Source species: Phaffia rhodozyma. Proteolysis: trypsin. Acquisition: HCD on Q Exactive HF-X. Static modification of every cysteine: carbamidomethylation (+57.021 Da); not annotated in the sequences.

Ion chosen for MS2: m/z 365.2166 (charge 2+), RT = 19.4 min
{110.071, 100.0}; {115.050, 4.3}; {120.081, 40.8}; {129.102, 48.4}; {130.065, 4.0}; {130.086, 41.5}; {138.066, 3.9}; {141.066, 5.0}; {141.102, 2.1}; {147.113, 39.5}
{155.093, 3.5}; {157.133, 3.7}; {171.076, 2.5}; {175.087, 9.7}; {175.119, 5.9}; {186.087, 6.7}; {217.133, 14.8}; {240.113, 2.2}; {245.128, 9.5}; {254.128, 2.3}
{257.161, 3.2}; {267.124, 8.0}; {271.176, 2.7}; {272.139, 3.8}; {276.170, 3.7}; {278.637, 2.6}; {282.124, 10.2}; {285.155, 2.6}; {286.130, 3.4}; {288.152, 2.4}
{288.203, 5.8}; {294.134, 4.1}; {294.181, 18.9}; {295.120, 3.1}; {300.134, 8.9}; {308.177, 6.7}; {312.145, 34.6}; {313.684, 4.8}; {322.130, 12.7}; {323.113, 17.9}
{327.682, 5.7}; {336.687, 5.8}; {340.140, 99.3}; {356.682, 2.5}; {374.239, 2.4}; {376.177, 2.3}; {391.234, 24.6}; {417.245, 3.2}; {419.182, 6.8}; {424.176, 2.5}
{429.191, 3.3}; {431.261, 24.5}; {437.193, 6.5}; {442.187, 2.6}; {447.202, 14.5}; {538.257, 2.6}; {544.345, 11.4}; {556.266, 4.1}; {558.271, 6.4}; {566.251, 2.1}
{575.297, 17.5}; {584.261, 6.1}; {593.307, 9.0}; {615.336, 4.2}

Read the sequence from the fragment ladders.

The precursor at m/z 365.2166, charge 2+, has a neutral mass of 728.419 Da.

Beginning at water plus a proton (19.018), read the y ions from the C-terminus:
y1 147.113: +128.095 = K
y? 374.239: +227.126 = possibly A + R, or L/I + N, or Q + V
y? 431.261: +57.022 = G
y? 544.345: +113.084 = L/I
Interval from the last y ion to the full peptide (MH+): 185.08 = possibly A + N, or G + Q

The b-ion series, read from the N-terminus, with a start of 1.007 (one proton):
b? 115.050: +114.043 = a gap consistent with N, or G + G
b? 186.087: +71.037 = A

Partial sequence: [gap 114.043]ALG[gap 227.126]K. L = Leu or Ile.

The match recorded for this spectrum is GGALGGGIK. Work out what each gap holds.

The gap of 114.043 is GG, calculated 114.043.
The gap of 227.126 is GGI, calculated 227.127.
The peptide's calculated mass is 728.418 Da.

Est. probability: 99%
Fragment assignments: 147.113 is y1, 374.239 is y4, 431.261 is y5, 544.345 is y6, 115.050 is b2, 186.087 is b3, 129.102 is y1-H2O, 130.086 is y1-NH3